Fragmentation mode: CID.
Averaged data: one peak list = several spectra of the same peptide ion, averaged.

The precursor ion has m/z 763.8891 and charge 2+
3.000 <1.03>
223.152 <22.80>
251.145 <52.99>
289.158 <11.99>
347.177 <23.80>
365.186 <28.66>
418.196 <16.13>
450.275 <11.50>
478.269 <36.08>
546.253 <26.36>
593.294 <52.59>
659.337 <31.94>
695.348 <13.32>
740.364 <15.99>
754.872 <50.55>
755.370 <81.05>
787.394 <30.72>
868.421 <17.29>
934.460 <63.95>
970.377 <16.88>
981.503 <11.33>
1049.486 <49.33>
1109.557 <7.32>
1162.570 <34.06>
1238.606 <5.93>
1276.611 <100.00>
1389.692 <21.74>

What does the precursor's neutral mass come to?
Multiplying (m/z − 1.00728) by 2 gives a neutral mass of 1525.764 Da.

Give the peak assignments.
1276.611 [y11], 755.370 [precursor-NH3++], 934.460 [y8], 251.145 [b2], 593.294 [b5], 754.872 [precursor-H2O++], 1049.486 [y9], 478.269 [b4], 1162.570 [y10], 659.337 [y6], 787.394 [y7], 365.186 [b3], 546.253 [y5], 347.177 [b3-H2O], 223.152 [a2], 1389.692 [y12], 868.421 [b7], 418.196 [y4], 740.364 [b6], 695.348 [y12++], 289.158 [y3], 450.275 [a4], 981.503 [b8], 1109.557 [b9], 1238.606 [b10]

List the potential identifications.
#1 HLNLDFQLQEGGR, probability 0.99

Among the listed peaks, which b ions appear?
b2, b3, b4, b5, b6, b7, b8, b9 and b10.

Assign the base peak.
The peak at m/z 1276.611 is assigned to y11, which represents the last 11 residues (NLDFQLQEGGR), charge 1+.

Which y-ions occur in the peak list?
y3, y4, y5, y6, y7, y8, y9, y10, y11 and y12.

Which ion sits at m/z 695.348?
You are looking at y12++ at m/z 695.348, which corresponds to the last 12 residues (LNLDFQLQEGGR), charge 2+.